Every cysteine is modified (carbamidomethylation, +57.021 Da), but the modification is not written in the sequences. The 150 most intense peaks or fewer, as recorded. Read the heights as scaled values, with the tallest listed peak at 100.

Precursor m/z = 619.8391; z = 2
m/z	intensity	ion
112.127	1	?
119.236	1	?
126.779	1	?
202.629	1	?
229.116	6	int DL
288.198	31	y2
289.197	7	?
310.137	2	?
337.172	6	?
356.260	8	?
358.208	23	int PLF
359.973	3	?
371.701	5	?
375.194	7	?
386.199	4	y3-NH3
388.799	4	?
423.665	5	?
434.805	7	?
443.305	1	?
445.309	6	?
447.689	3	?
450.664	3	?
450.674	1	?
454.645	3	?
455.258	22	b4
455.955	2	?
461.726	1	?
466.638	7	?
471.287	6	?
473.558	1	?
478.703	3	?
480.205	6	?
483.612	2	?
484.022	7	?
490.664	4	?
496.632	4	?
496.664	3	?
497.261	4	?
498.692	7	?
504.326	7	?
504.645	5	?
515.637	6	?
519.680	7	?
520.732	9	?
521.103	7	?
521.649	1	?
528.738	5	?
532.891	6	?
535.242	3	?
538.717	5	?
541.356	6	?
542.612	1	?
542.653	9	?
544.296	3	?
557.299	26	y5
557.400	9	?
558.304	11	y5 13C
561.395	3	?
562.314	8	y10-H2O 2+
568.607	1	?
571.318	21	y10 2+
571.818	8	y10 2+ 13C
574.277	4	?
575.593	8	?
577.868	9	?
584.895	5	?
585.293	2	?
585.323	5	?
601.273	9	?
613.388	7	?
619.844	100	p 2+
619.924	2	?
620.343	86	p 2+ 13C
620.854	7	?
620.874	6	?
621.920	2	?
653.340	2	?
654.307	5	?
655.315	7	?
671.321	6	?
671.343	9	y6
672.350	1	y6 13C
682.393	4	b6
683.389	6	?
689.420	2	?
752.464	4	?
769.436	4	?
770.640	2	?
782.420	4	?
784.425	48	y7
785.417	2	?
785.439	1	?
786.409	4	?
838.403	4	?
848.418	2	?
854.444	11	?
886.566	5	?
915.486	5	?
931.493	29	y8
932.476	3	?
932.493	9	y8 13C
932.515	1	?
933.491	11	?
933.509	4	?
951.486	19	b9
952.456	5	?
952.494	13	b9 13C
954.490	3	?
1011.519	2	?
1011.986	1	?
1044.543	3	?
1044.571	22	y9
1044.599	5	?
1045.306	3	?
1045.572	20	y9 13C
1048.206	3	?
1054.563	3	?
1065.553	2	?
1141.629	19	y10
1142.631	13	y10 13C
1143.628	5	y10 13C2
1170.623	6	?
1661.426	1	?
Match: PPLFLNPGDLR
Est. probability: 0.99
PTMs: none
Formula: C58H91N15O15
Precursor error: -14.7 ppm
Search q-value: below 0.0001
Measured neutral mass: 1237.664 Da
Order not shown by the fragments: P7-D9, L10-R11

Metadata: Conditions of this sample: organism: Macaca fascicularis; material: sperm. The protease here was trypsin. The spectra were recorded on timsTOF Pro.